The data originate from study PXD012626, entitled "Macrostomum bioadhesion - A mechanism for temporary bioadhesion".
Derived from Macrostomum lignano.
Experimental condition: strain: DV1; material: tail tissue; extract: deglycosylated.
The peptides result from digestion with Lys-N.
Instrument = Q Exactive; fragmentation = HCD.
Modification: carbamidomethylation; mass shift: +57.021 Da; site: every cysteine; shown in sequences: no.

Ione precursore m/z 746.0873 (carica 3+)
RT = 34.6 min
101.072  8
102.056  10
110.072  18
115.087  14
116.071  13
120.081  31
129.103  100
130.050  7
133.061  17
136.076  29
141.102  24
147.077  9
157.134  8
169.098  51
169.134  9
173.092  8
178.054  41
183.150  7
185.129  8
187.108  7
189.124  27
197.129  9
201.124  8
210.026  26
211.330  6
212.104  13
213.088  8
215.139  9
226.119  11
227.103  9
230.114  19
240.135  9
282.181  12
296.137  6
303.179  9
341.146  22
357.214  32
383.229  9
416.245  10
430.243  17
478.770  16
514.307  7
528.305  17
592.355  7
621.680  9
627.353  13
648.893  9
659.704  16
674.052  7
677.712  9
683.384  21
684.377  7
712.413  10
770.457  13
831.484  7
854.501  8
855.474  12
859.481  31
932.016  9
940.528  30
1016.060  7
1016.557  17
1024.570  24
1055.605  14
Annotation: 189.124 is y2 +IG, 357.214 is y4 +PA, 712.413 is b6, 859.481 is b7 +F, 430.243 is b7^2+, 478.770 is b8^2+ +P, 1055.605 is b9 +V, 528.305 is b9^2+, 592.355 is b10^2+ +K, 648.893 is b11^2+ +I, 770.457 is b13^2+ +KD, 940.528 is b16^2+ +PNE, 1024.570 is b18^2+ +PA, 240.135 is b2-H2O, 932.016 is b16-NH3^2+, 1016.060 is b18-NH3^2+, 831.484 is a7, 282.181 is int(PAI), 341.146 is int(PNE), 102.056 is immonium E, 120.081 is immonium F, 1016.557 is b18-NH3^2+ isotope
ID: KENRLAFPVKIKDPNEPAIG
Conf.: 90%
Competing matches: n/a
Elemental formula: C101H166N28O29; Theoretical neutral mass: 2235.2376 Da; Share of listed intensity explained: 37%; Bonds covered: 9 of 19